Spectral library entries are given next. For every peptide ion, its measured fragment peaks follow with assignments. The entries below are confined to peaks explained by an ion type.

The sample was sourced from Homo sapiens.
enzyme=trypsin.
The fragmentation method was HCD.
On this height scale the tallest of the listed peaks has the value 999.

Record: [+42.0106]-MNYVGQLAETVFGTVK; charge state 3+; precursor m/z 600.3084
```
102.055	248 = immonium E
104.053	679 = immonium M
120.081	948 = immonium F
129.102	416 = y(1)-H2O
136.075	735 = immonium Y
146.063	620 = a(1)
147.113	519 = y(1)
174.059	999 = b(1)
186.087	193 = internal-GQ
201.087	193 = internal-AE
285.157	221 = internal-VGQ
288.103	926 = b(2)
299.170	223 = internal-GQL
404.248	413 = y(4)
423.169	431 = a(3)
451.161	488 = b(3)
550.230	204 = b(4)
551.316	722 = y(5)
650.385	508 = y(6)
751.435	623 = y(7)
880.480	931 = y(8)
951.508	572 = y(9)
```
How sure: 99%

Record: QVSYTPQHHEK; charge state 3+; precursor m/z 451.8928
```
110.072	366 = immonium H
129.103	276 = y(1)-H2O
136.077	403 = immonium Y
147.114	258 = y(1)
200.141	382 = a(2)
210.125	98 = b(2)-H2O
211.110	97 = b(2)-NH3
223.110	952 = internal-SY-CO
226.120	93 = internal-PQ
251.104	526 = internal-SY
267.110	86 = internal-HE
379.194	109 = y(6)-H2O 2+
388.197	874 = y(6) 2+
413.216	323 = y(3)
429.720	289 = y(7)-H2O 2+
438.723	759 = y(7) 2+
445.890	766 = precursor-H2O 3+
460.222	124 = b(4)-H2O
511.254	105 = y(8)-H2O 2+
550.280	408 = y(4)
554.765	258 = y(9)-H2O 2+
561.266	131 = b(5)-H2O
563.776	491 = y(9) 2+
678.341	127 = y(5)
775.386	999 = y(6)
876.427	153 = y(7)
```
How sure: 99%

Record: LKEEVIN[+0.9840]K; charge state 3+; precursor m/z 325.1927
```
129.103	999 = y(1)-H2O
130.087	409 = y(1)-NH3
147.114	700 = y(1)
242.188	143 = b(2)
244.131	175 = y(2)-H2O
245.114	104 = y(2)-NH3
262.141	947 = y(2)
358.163	91 = internal-EEV
371.232	119 = b(3)
375.226	568 = y(3)
387.190	80 = internal-KEE
422.231	184 = y(7)-NH3 2+
430.745	215 = y(7) 2+
482.269	82 = b(4)-H2O
500.276	193 = b(4)
599.346	104 = b(5)
732.383	116 = y(6)
```
How sure: 99%